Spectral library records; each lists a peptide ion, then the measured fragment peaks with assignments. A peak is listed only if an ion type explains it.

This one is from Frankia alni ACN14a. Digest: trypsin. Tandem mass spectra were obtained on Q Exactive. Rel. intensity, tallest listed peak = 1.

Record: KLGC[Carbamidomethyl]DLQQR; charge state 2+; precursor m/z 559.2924
84.081/0.86 K-NH3 immonium
86.097/0.11 L/I immonium
101.071/0.02 Q immonium
101.108/0.11 a1
112.087/0.04 R-NH3 immonium
158.092/0.05 y1-NH3
175.119/0.32 y1
214.191/0.02 a2
224.175/0.08 b2-H2O
225.159/0.05 b2-NH3
242.186/0.09 b2
286.148/0.02 y2-NH3
303.176/0.04 y2
431.237/0.06 y3
544.321/0.23 y4
550.779/0.15 precursor-NH3 2+
574.265/0.06 b5
659.346/0.11 y5
815.403/0.02 b7
819.381/0.10 y6
876.399/1.00 y7
989.483/0.53 y8
Confidence: 0.99

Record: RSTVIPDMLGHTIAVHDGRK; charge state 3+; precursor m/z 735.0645
213.087/0.27 int PD
360.235/0.73 y3
557.341/0.44 b5
604.318/0.36 b11 2+
612.326/0.35 y5
645.838/0.37 b12-H2O 2+
654.839/0.56 b12 2+
702.377/0.29 b13-H2O 2+
711.389/0.46 y6
729.063/1.00 precursor-H2O 3+
746.900/0.40 b14 2+
747.402/0.41 b14 2+ M+1
769.421/0.85 b7
782.427/0.77 y7
895.513/0.69 y8
900.459/0.44 b8
922.483/0.30 b17 2+
996.558/0.80 y9
1070.567/0.97 b10
Confidence: 0.99

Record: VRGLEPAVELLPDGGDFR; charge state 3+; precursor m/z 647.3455
169.097/0.03 int PA
175.119/0.06 y1
213.087/0.03 int PD
229.119/0.05 int VE
322.187/0.48 y2
326.693/0.04 b6 2+
362.211/0.05 b7 2+
382.172/0.18 y7 2+
397.207/0.04 int GLEP
411.746/0.15 b8 2+
442.157/0.06 int PDGGD
476.266/0.16 b9 2+
551.257/0.35 y5
555.325/0.12 b5
666.284/0.14 y6
723.415/0.27 b7
746.314/0.04 y7-NH3
763.337/1.00 y7
794.490/0.04 a8
822.483/0.16 b8
876.422/0.11 y8
923.536/0.06 a9
951.527/0.71 b9
989.511/0.05 y9
1036.619/0.07 a10
1064.610/0.31 b10
1118.546/0.03 y10
1149.699/0.10 a11
1177.692/0.10 b11
Confidence: 0.99

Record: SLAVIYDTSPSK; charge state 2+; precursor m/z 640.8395
129.103/0.21 y1-H2O
136.076/0.29 Y immonium
143.118/0.24 int AV-CO
147.113/0.13 y1
171.113/0.20 int AV
173.129/0.98 a2
201.124/1.00 b2
272.160/0.93 b3
331.197/0.47 y3
371.230/0.25 b4
418.229/0.14 y4
519.279/0.20 y5
634.305/0.14 y6
910.451/0.52 y8
1009.517/0.19 y9
1080.558/0.25 y10
Confidence: 0.99

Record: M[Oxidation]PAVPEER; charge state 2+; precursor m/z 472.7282
70.066/0.27 P immonium
72.081/0.30 V immonium
102.055/0.07 E immonium
112.087/0.14 R-NH3 immonium
141.102/0.07 int PA-CO
157.108/0.08 y1-H2O
158.092/0.17 y1-NH3
169.097/0.13 int PA
175.119/1.00 y1
181.097/0.22 b2-CH4SO
245.096/0.21 b2
252.134/0.10 b3-CH4SO
304.161/0.46 y2
316.133/0.14 b3
399.211/0.10 y7 2+
415.202/0.08 b4
440.730/0.52 precursor-CH4SO 2+
530.256/0.73 y4
629.326/0.19 y5
700.363/0.18 y6
797.414/0.15 y7
Confidence: 0.99